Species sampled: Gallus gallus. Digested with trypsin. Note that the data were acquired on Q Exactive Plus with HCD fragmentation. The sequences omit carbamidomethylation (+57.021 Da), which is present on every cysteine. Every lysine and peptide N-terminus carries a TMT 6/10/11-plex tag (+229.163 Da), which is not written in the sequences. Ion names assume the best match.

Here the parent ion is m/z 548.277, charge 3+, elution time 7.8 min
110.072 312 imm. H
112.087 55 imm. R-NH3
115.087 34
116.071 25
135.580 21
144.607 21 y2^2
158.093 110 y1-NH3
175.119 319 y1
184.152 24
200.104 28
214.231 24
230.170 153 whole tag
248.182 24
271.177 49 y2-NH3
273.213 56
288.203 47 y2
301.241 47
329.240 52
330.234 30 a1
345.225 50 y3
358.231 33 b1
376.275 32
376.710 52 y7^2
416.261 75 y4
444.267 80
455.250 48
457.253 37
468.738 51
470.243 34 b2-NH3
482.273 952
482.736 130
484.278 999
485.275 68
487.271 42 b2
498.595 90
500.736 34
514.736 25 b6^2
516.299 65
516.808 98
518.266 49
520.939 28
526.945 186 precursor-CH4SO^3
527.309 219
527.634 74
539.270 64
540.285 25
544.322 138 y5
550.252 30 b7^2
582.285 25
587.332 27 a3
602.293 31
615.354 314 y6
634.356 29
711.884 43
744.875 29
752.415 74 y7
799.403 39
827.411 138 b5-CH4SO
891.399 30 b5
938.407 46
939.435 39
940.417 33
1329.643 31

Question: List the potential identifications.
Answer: {"QEQM(+15.99)EHAQAGLR": 0.99}

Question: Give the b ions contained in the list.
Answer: b1, b2, b5, b6 and b7.

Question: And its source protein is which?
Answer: HIVEP zinc finger 2 (HIVEP2, A0A8V0XT29), residues 1172 to 1183.